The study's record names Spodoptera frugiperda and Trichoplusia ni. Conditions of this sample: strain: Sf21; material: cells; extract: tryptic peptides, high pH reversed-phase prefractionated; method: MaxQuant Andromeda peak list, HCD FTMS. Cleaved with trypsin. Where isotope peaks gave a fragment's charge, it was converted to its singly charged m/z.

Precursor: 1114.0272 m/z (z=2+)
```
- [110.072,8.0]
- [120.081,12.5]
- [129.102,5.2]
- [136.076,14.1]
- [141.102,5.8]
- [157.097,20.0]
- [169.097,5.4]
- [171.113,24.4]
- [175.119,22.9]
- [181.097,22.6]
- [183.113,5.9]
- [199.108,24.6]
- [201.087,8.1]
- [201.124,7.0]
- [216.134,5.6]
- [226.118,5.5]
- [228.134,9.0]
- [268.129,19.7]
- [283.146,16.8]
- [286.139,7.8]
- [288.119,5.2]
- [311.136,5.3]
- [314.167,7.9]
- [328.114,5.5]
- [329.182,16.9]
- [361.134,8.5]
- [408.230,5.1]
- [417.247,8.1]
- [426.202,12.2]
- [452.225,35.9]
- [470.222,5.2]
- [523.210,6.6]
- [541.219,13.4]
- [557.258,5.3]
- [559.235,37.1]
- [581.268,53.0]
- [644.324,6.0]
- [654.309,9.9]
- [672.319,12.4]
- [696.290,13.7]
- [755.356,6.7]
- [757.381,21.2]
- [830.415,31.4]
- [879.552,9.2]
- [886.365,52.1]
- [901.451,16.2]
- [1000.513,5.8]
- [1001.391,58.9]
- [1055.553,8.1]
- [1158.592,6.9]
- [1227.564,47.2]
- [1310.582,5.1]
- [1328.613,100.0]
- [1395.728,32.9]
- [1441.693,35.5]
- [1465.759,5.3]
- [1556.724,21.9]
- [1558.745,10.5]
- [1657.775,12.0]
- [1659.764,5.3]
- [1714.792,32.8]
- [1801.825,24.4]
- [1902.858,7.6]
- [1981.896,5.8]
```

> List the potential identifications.
VGAPTSGTDITLLDW[Trp->Kynurenin]DEGGYR - very likely, 90%

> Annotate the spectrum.
129.102 a(2), 136.076 Imm-Y, 141.102 AP-CO internal, 157.097 b(2), 169.097 AP internal, 171.113 PT-CO internal, 175.119 y(1), 181.097 PT-H2O internal, 199.108 PT internal, 226.118 GAP internal, 228.134 b(3), 268.129 PTS-H2O internal, 286.139 PTS internal, 361.134 SGTD internal, 452.225 y(4), 559.235 PTSGTD internal, 581.268 y(5), 696.290 y(6), 886.365 y(7), 1001.391 y(8), 1227.564 y(10), 1328.613 y(11), 1441.693 y(12), 1556.724 y(13), 1657.775 y(14), 1714.792 y(15), 1801.825 y(16), 1902.858 y(17), 1981.896 y(18)-H2O

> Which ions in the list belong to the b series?
b2 and b3.